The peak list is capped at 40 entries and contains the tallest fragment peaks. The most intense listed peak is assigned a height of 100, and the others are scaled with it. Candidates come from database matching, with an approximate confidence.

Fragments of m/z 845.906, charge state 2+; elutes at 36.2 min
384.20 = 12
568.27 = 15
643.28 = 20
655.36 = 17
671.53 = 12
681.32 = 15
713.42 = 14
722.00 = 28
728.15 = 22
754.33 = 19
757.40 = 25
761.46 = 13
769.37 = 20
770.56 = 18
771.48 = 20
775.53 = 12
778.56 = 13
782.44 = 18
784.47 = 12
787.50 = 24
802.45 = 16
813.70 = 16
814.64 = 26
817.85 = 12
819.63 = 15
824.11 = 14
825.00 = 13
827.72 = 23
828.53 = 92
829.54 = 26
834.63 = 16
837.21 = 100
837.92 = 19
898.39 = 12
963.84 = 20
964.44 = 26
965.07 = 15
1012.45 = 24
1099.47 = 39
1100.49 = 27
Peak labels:
384.20	y3 +HEV
568.27	y5 +AL
655.36	y6 +S
769.37	y7 +N
898.39	y8 +E
1012.45	y9 +N
1099.47	y10 +S
671.53	y12++ +EL
722.00	y13++ +T
837.21	precursor-H2O++
1100.49	y10 isotope
Proposed sequence: TFTELSNENSALHEV (confidence 90%)
Matched intensity: 34%
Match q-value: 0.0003
Measured neutral mass: 1689.797 Da
Residues whose order the peaks leave open: T1-F2, E4-L5, A11-L12, H13-V15

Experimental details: Recorded for this sample: run type: standard; material: synthetic tryptic peptide pool. The spectra come from Orbitrap Fusion ETD, and fragmentation was by CID. Fragment tolerance: 0.5 m/z. The sample consists of synthetic peptides.